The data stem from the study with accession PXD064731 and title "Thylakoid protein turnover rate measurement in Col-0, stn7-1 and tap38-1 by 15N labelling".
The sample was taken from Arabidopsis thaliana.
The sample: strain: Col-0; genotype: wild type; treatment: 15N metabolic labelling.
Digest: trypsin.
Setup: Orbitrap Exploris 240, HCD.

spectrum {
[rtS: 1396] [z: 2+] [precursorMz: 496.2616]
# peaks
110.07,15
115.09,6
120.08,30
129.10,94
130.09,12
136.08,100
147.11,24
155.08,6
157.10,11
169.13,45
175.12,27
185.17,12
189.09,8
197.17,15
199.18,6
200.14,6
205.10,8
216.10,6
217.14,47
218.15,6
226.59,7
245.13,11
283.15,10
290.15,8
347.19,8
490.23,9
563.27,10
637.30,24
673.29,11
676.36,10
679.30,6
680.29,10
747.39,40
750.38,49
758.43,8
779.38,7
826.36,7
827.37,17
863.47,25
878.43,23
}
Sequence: IMAISEAEK
Confidence in the match: 98%
Modifications: none; Molecular formula: C42H74N10O15S; Calculated monoisotopic mass: 990.5056 Da; Matched intensity: 36%; Bonds covered: 6 of 8; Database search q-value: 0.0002; Observed mass: 990.509 Da; Order not fixed by the main ion series: S5-E6, A7-E8
Marked peaks: 129.10 y1-H2O; 130.09 y1-NH3; 147.11 y1; 217.14 a2; 245.13 b2; 347.19 y3; 563.27 y5; 676.36 y6; 747.39 y7; 878.43 y8